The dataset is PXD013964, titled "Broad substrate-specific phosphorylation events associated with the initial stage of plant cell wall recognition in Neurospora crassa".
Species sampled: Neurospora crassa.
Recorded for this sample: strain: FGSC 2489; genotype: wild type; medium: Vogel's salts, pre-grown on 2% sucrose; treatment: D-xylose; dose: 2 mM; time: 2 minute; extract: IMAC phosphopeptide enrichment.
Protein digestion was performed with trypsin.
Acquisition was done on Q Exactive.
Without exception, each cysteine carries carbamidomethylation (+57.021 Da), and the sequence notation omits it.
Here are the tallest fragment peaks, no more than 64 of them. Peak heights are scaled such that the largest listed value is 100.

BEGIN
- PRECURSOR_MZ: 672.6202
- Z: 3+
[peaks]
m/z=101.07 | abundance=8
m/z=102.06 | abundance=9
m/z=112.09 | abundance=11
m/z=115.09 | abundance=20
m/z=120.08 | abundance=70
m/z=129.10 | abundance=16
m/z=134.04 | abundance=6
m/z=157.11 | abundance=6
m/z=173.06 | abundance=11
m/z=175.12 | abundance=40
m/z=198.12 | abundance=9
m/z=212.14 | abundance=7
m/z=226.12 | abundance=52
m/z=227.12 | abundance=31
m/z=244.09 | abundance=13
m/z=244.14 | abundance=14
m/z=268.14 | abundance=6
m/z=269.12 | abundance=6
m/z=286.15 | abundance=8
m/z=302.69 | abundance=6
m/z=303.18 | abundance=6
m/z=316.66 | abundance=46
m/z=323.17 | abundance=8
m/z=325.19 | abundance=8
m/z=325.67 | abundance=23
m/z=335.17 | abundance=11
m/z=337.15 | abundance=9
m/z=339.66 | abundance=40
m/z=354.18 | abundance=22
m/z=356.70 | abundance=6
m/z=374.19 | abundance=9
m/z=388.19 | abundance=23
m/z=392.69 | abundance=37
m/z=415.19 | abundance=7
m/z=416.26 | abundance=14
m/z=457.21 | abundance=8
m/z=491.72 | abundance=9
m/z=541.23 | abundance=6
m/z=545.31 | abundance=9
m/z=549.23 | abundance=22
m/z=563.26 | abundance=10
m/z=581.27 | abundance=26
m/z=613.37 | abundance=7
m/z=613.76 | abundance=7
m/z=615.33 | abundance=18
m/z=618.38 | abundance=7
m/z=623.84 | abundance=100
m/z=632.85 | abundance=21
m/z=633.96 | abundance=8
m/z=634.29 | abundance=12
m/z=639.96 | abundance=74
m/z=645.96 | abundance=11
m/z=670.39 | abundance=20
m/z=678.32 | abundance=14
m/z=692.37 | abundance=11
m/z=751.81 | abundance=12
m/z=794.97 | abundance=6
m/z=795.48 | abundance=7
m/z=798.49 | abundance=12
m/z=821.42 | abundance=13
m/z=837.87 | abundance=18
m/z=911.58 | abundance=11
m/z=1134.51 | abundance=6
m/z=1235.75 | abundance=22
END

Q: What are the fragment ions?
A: y1 = 175.12, y2 = 303.18, y3 = 416.26, y4 = 545.31, y5 = 692.37, y6 = 821.42, b2 = 244.14, b6^2 = 335.17, b7^2 = 392.69, b8^2 = 457.21, y1-18 = 157.11, y2-17 = 286.15, y9-98 = 1134.51, y14-98^2 = 837.87, b2-17 = 227.12, b9-98^2 = 491.72, b10-98^2 = 549.23, b11-98^2 = 613.76, b13-98^2 = 751.81, precursor-98^3 = 639.96, imm Q = 101.07, imm E = 102.06, imm R-17 = 112.09, imm F = 120.08

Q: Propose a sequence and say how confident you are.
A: SRPGRDDES[Phospho]DEFELQR (prob. 99%)

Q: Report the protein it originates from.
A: Rhodopsin domain-containing protein (NCU06328, Q7SAA3), residues 315 to 330.